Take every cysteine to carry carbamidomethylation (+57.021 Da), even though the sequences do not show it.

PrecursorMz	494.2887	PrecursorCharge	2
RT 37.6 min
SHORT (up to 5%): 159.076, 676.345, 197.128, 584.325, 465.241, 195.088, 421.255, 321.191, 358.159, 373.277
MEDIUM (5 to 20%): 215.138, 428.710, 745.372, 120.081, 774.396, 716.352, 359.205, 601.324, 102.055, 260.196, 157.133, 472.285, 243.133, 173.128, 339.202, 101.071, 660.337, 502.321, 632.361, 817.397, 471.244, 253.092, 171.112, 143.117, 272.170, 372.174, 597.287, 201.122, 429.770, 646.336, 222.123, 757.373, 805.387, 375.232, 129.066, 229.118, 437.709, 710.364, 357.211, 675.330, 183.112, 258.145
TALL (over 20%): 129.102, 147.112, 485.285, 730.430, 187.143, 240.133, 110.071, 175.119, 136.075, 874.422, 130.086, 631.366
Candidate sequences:
1. EKVEELIK - 90%
Chemical formula: C44H78N10O15
Intensity explained: 46%
Bond coverage: 7 of 7
Neutral mass: 986.563 Da
Order taken from the database: none
Peak labels:
129.102  y1-H2O
147.112  y1
485.285  precursor-H2O 2+
730.430  y6
240.133  b2-H2O
130.086  y1-NH3
631.366  y5
102.055  a1
260.196  y2
339.202  b3-H2O
502.321  y4
471.244  internal VEEL
372.174  internal EEL
597.287  b5-H2O
429.770  y7 2+
710.364  b6-H2O
357.211  b3
258.145  b2
421.255  y7-NH3 2+
358.159  internal VEE
373.277  y3

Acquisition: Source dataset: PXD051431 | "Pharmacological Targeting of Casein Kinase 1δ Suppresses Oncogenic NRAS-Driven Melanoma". The sample under study is from Homo sapiens. Experimental condition: material: cells; treatment: bait: FLAG-S-USP46; extract: tandem affinity purification (anti-FLAG then S-protein). Digestion protease: trypsin. MS/MS on Q Exactive, fragmentation by HCD.